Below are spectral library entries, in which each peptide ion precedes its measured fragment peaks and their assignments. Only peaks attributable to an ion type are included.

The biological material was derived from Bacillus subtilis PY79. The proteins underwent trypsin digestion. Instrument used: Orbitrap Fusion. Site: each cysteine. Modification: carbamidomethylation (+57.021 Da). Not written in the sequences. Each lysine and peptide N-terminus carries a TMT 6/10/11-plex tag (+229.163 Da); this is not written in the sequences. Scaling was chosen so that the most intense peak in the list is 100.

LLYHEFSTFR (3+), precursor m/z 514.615
110.072  98 <Imm-H>
120.081  19 <Imm-F>
136.076  20 <Imm-Y>
158.093  8 <y1-NH3>
175.119  28 <y1>
230.171  45 <tag ion>
249.124  7 <TF internal>
305.162  12 <y2-NH3>
315.260  13 <a1>
343.255  48 <b1>
423.237  6 <y3>
428.345  10 <a2>
456.340  93 <b2>
510.269  22 <y4>
591.409  22 <a3>
619.404  100 <b3>
657.338  47 <y5>
728.468  9 <a4>
756.463  17 <b4>
768.370  8 <y6-H2O>
786.381  45 <y6>
885.512  15 <b5>
923.440  13 <y7>
Estimated probability: 99%

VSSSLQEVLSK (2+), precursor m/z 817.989
101.072  3 <Imm-Q>
230.171  100 <tag ion>
301.245  18 <a1>
329.239  21 <b1>
357.178  3 <QEV internal>
376.277  30 <y1>
416.272  9 <b2>
463.309  25 <y2>
475.309  4 <a3>
503.304  10 <b3>
562.341  6 <a4>
572.327  6 <b4-H2O>
576.394  18 <y3>
590.336  22 <b4>
675.462  10 <y4>
685.410  3 <b5-H2O>
703.421  14 <b5>
803.485  5 <a6>
804.504  11 <y5>
831.479  22 <b6>
915.536  6 <y6-NH3>
960.521  42 <b7>
1031.595  3 <a8>
1045.648  5 <y7>
1059.591  20 <b8>
1132.679  3 <y8>
1172.673  10 <b9>
1219.709  3 <y9>
1306.744  14 <y10>
1634.975  64 <prec>
Estimated probability: 99%